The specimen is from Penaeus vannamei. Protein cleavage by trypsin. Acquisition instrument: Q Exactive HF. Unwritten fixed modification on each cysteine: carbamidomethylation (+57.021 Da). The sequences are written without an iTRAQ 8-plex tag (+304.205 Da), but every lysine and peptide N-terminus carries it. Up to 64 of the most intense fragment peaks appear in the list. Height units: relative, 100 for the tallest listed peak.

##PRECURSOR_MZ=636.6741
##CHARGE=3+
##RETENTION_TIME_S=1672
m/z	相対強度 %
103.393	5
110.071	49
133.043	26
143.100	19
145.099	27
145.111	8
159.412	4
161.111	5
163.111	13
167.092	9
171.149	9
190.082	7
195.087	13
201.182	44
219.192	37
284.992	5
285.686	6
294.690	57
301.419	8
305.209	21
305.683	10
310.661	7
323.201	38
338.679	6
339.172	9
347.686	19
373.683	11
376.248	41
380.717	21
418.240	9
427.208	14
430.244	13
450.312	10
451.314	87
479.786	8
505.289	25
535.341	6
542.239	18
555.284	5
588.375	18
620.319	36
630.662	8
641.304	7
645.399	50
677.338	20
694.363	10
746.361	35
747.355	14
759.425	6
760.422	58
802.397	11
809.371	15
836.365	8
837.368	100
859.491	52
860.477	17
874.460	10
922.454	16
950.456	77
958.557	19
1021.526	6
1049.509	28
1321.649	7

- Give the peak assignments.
  451.314,y1 +K
588.375,y2 +H
294.690,y2++
645.399,y3 +G
323.201,y3++
760.422,y4 +D
380.717,y4++
859.491,y5 +V
430.244,y5++
958.557,y6 +V
479.786,y6++
376.248,b1 +A
505.289,b2 +E
620.319,b3 +D
677.338,b4 +G
837.368,b5 +C
950.456,b6 +L
1049.509,b7 +V
809.371,a5
922.454,a6
1021.526,a7
630.662,prec-H2O+++
167.092,GH-CO internal
195.087,GH internal
110.071,Imm-H
133.043,Imm-C(cam)
305.209,cleaved tag

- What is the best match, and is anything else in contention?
  AEDGCLVVDGHK
Estimated probability: 0.99

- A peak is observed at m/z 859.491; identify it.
  You are looking at y5 at m/z 859.491, which corresponds to the last 5 residues (VDGHK), charge 1+.